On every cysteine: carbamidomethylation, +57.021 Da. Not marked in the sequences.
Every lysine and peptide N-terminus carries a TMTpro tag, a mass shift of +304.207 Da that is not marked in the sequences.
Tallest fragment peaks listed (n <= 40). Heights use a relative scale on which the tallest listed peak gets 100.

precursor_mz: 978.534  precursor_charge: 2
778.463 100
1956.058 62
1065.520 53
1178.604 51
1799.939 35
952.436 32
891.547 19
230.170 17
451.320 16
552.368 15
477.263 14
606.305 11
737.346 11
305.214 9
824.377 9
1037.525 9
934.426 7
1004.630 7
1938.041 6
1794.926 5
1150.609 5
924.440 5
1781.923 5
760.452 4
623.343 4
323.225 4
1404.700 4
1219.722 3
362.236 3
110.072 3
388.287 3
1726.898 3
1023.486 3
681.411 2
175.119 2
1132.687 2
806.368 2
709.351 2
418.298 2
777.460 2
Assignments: y1 451.32; y2 552.37; y3 681.41; y4 778.46; y5 891.55; y6 1004.63; y7 1132.69; y8 1219.72; b1 362.24; b2 477.26; b3 606.31; b4 737.35; b5 824.38; b6 952.44; b7 1065.52; b8 1178.60; b10 1404.70; y4-18 760.45; b5-18 806.37; b6-18 934.43; a4 709.35; a6 924.44; a7 1037.53; a8 1150.61; p 1956.06; whole tag 305.21
Leading candidate: GDEMSQLLPETK, probability 99%
Calculated monoisotopic mass: 1955.0531 Da | Matched intensity: 83% | Bonds covered: 11 of 11 | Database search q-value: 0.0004 | Protein match: Synaptopodin-2 (SYNPO2, A0A9F2R280) | Location: 472-483 | Precursor neutral mass: 1955.053 Da | Stretches of unproven order: none

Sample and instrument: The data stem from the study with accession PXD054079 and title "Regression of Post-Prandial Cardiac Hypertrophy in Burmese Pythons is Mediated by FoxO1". Organism of origin: Python bivittatus. Experimental condition: material: heart ventricle tissue; mixed: pooled feeding timepoints (TMT multiplex). The protease here was trypsin. The mass spectrometer used for acquisition was Q Exactive HF-X. The software merged each recognised isotope cluster into one peak at charge 1.